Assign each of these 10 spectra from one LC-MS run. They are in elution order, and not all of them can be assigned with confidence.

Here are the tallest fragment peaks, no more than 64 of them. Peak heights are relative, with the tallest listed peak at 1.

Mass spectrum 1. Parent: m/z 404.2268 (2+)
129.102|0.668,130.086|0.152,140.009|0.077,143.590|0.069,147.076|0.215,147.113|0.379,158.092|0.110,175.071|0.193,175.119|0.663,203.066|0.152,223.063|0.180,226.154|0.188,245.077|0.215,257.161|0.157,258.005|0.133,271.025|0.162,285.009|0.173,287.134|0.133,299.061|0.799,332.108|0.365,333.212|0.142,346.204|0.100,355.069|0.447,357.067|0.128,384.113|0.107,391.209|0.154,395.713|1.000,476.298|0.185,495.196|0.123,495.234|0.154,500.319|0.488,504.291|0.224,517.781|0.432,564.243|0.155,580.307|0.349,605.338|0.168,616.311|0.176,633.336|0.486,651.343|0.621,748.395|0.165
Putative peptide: no peptide assigned
Observed mass: 806.439 Da

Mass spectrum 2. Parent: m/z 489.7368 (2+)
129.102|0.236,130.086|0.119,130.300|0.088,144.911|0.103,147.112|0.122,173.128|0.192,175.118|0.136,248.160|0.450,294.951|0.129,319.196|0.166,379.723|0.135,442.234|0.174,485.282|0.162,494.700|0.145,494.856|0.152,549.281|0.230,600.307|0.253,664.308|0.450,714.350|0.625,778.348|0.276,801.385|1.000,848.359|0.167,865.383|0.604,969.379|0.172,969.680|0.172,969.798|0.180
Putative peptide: LSNDM(ox)NLR
Est. probability: 0.98
Other candidates: none close
Precursor error: -1.0 ppm; Explained intensity: 62%; Observed mass: 977.459 Da; Stretches of unproven order: M5-L7
Peak identities: 175.118 y1+; 549.281 y4+; 664.308 y5+; 778.348 y6+; 865.383 y7+; 485.282 y4-CH4SO+; 600.307 y5-CH4SO+; 714.350 y6-CH4SO+; 801.385 y7-CH4SO+; 848.359 y7-NH3+; 173.128 a2+

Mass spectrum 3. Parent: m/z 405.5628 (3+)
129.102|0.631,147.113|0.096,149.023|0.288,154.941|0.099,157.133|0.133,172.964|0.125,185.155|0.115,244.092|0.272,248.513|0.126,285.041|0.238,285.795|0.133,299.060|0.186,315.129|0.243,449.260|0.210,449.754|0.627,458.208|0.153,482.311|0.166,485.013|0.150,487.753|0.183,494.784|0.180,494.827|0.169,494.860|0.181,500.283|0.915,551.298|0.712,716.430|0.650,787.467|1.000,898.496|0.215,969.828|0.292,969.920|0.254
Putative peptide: not identified
Observed mass: 1213.667 Da

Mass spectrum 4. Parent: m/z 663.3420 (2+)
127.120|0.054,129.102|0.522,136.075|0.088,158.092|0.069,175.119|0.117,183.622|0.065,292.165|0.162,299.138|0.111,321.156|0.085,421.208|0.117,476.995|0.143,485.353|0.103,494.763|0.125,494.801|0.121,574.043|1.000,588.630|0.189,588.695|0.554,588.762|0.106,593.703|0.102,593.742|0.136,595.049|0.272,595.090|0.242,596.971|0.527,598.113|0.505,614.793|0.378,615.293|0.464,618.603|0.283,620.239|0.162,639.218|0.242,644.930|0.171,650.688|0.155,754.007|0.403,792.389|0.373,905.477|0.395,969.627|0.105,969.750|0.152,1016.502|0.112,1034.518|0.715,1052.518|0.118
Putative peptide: YKEIKEEMQK
Est. probability: 0.70
Other candidates: none close
Observed mass: 1324.669 Da
Peak identities: 792.389 y6+; 905.477 y7+; 1034.518 y8+; 292.165 b2+; 421.208 b3+; 129.102 y1-H2O+; 1016.502 y8-H2O+; 136.075 imm Y

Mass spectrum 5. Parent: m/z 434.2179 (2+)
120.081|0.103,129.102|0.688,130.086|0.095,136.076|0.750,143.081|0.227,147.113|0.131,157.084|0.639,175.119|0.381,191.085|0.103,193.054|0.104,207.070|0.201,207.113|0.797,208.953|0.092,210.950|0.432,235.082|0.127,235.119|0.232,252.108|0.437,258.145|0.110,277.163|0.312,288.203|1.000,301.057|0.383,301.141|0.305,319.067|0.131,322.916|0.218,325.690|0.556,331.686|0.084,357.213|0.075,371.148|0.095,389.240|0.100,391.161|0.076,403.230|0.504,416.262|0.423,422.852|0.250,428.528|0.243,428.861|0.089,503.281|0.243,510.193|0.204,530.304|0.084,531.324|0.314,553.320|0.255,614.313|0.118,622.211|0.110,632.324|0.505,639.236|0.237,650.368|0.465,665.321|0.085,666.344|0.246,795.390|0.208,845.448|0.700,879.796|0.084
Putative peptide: unknown
Observed mass: 866.421 Da

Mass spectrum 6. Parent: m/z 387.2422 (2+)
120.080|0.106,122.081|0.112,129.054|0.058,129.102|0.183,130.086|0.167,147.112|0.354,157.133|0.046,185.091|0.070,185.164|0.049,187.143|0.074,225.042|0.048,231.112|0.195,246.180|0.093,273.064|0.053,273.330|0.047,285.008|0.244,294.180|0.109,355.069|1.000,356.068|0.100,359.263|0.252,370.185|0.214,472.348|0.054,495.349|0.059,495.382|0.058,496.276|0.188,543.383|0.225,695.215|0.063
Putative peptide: ETAILVK
Est. probability: 0.95
Other candidates: none close
Precursor error: +0.5 ppm; Explained intensity: 31%; Observed mass: 772.470 Da; Stretches of unproven order: E1-T2
Peak identities: 147.112 y1+; 246.180 y2+; 359.263 y3+; 472.348 y4+; 543.383 y5+; 129.102 y1-H2O+; 130.086 y1-NH3+

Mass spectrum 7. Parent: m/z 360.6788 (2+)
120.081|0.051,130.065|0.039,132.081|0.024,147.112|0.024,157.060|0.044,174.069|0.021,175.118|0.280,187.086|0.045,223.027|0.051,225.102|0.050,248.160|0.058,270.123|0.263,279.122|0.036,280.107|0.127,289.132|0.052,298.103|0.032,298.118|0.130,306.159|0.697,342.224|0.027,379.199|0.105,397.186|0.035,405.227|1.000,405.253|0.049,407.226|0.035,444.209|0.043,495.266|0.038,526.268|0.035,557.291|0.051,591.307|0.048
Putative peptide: no confident match
Observed mass: 719.343 Da

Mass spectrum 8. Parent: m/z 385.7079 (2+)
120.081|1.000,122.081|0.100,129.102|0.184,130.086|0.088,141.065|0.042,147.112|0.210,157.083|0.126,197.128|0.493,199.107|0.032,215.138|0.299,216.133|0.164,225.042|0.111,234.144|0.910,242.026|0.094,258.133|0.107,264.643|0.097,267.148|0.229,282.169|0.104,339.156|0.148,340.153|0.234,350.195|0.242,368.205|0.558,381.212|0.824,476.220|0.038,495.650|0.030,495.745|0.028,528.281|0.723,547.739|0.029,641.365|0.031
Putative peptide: unknown
Observed mass: 769.401 Da

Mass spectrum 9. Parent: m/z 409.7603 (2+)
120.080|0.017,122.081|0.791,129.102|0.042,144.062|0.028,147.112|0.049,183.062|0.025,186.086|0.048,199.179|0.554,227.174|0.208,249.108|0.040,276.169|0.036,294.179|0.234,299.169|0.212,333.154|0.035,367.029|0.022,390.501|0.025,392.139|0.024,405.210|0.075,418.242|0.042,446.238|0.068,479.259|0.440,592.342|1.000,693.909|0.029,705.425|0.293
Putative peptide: LLIGQFK
Est. probability: 0.90
Other candidates: none close
Precursor error: -0.2 ppm; Explained intensity: 76%; Observed mass: 817.506 Da; Stretches of unproven order: G4-Q5
Peak identities: 147.112 y1+; 294.179 y2+; 479.259 y4+; 592.342 y5+; 705.425 y6+; 227.174 b2+; 129.102 y1-H2O+; 276.169 y2-H2O+; 405.210 y3-NH3+; 199.179 a2+; 186.086 int GQ; 299.169 int IGQ; 333.154 int GQF; 446.238 int IGQF; 120.080 imm F

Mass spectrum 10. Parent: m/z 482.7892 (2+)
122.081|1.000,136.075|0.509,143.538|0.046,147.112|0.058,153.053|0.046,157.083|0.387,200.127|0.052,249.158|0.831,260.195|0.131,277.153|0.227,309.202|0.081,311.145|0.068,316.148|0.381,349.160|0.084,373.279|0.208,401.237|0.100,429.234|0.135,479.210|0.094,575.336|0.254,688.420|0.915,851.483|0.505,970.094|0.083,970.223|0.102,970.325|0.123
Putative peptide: IYLSDILK
Est. probability: 0.95
Other candidates: none close
Precursor error: -0.2 ppm; Explained intensity: 66%; Observed mass: 963.564 Da; Stretches of unproven order: S4-D5
Peak identities: 147.112 y1+; 260.195 y2+; 373.279 y3+; 575.336 y5+; 688.420 y6+; 851.483 y7+; 277.153 b2+; 249.158 a2+; 316.148 int LSD; 429.234 int LSDI; 479.210 int YLSD; 136.075 imm Y

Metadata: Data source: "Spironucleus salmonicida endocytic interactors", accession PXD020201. Taxonomy: Spironucleus salmonicida. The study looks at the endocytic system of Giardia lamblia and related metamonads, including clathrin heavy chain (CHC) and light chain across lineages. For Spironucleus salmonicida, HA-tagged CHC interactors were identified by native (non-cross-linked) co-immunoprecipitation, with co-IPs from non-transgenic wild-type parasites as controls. Recorded for this sample: extract: native anti-HA co-immunoprecipitation eluate. The enzyme used for digestion was trypsin. MS used: Orbitrap Fusion Lumos.